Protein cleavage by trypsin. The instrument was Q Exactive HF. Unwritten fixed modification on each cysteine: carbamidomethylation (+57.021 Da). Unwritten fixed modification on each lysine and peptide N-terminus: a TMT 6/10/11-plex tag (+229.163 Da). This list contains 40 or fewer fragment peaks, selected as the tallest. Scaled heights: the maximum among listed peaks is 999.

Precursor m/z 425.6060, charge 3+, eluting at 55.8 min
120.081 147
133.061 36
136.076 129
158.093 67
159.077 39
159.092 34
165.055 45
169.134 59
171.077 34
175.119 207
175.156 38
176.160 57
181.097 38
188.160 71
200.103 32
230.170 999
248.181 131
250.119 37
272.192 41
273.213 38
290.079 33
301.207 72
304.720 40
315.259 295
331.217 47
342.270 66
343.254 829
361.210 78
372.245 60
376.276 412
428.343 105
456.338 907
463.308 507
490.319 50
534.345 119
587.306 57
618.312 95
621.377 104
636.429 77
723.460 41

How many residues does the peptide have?
The peptide is 8 residues long.

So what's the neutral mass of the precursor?
It comes to 1273.796 Da, via (m/z − 1.00728) × 3.

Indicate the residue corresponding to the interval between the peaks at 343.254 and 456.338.
The distance between the peaks is 113.084, which fits the residue mass of leucine or isoleucine (L/I), 113.084.

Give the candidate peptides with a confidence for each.
IIPTSASK [99%]

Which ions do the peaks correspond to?
| m/z | ion |
|---|---|
| 230.170 | tag ion |
| 456.338 | b2 |
| 343.254 | b1 |
| 463.308 | y2 |
| 376.276 | y1 |
| 315.259 | a1 |
| 534.345 | y3 |
| 428.343 | a2 |
| 621.377 | y4 |
| 636.429 | b4-18 |
| 723.460 | b5-18 |
| 159.077 | internal-SA |

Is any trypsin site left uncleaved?
No site was missed.

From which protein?
Vesicle-associated membrane protein-associated protein B (Vapb, Q9QY76), residues 140 to 147.